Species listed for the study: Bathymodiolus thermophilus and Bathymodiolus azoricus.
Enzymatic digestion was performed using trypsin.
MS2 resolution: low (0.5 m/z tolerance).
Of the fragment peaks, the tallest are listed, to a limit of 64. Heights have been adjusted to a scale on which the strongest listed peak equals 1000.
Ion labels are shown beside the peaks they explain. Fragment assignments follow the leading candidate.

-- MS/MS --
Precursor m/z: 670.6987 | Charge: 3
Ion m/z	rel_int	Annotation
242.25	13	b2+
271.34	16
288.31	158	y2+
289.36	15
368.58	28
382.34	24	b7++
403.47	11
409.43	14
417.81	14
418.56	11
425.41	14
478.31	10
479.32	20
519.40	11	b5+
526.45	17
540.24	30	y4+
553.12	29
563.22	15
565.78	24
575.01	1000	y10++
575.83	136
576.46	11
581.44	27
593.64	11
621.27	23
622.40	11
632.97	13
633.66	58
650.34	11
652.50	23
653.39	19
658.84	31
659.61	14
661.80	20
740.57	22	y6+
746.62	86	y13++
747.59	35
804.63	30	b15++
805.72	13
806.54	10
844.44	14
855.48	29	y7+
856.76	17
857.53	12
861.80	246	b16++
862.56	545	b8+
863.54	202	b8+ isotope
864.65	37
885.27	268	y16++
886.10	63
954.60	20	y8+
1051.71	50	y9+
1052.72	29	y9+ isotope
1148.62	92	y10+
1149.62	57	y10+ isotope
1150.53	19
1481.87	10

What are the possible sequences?
#1 IKGGYFPVPPVDSLHDLR	99%

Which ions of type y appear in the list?
y2, y4, y6, y7, y8, y9, y10, y13 and y16.

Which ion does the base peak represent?
Assignment for m/z 575.01: y10++, i.e. the last 10 residues (PPVDSLHDLR), charge 2+.